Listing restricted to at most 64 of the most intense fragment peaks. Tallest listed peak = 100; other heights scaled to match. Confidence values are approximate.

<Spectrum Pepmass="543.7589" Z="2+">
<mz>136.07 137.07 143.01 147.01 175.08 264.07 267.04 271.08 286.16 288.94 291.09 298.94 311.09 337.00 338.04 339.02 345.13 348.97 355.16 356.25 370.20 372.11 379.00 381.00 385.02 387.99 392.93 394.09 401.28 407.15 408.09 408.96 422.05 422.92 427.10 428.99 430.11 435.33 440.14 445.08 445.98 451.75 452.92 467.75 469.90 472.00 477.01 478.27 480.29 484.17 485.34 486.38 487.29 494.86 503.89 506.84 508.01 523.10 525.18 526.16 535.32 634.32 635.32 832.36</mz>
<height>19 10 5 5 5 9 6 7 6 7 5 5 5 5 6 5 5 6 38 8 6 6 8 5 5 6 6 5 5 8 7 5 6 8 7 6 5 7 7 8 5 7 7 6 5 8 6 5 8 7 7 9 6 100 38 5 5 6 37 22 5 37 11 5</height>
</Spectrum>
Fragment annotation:
175.08: y1+ +R
440.14: y4+ +PPA
634.32: y6+ +PP
286.16: b2+ +RE
452.92: b3+ +S(ph)
832.36: y8-H3PO4+
355.16: b3-H3PO4+
494.86: prec-H3PO4++
356.25: b3-H3PO4+ 13C
635.32: y6+ 13C
Candidates, best first: {"RES(ph)PPPPAR": "toss-up", "RES(ph)VFVNR": "long shot"}
Neutral mass: 1085.503 Da

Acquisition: Source organism: Mus musculus. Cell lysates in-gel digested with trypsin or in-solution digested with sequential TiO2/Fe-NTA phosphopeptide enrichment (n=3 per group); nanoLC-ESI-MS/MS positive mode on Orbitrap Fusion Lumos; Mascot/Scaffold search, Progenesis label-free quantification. The sample: material: endothelial cells; extract: phosphopeptide enrichment, Fe-NTA. The mass spectrometer used for acquisition was Orbitrap Fusion Lumos. Low-resolution MS/MS; allow 0.5 m/z on fragment masses.